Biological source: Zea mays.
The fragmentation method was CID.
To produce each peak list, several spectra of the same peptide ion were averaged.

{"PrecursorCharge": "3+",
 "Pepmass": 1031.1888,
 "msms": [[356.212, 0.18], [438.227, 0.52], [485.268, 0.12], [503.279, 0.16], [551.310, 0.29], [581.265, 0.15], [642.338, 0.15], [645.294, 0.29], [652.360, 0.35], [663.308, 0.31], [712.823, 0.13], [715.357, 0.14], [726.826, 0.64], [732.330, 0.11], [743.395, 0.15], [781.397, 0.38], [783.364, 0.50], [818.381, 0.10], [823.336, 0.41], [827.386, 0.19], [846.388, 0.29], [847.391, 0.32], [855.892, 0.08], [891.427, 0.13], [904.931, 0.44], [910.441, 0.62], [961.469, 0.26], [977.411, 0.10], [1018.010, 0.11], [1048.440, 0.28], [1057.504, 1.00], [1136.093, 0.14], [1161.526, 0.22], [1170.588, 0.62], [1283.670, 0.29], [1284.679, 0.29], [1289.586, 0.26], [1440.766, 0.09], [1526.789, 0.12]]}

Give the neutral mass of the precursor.
Take the m/z, subtract 1.00728, multiply what remains by 3, and you get 3090.545 Da.

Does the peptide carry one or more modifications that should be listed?
Yes, carbamidomethylation on C5 and carbamidomethylation on C6.

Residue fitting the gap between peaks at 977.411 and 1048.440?
Subtraction gives 71.029, which matches the residue mass of alanine (A) (71.037).

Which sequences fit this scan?
ELLFC[+57.0215]C[+57.0215]PGALQYISGVILFEETLYQK
ID confidence: secure
Alternative assignments: none

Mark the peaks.
356.212 → b3
438.227 → y3
485.268 → b4-18
503.279 → b4
551.310 → y4
642.338 → y10(2+)
645.294 → b5-18
652.360 → y5
663.308 → b5
781.397 → y6
823.336 → b6
910.441 → y7
977.411 → b8
1048.440 → b9
1057.504 → y8
1161.526 → b10
1170.588 → y9
1283.670 → y10
1284.679 → y10 iso1
1289.586 → b11
1526.789 → y13

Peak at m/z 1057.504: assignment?
The peak at m/z 1057.504 comes from y8, that is, the last 8 residues (FEETLYQK), charge 1+.

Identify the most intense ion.
m/z 1057.504 is labelled y8, which refers to the last 8 residues (FEETLYQK), charge 1+.

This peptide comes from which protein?
Fructose-bisphosphate aldolase, cytoplasmic isozyme (P08440), residues 57 to 82.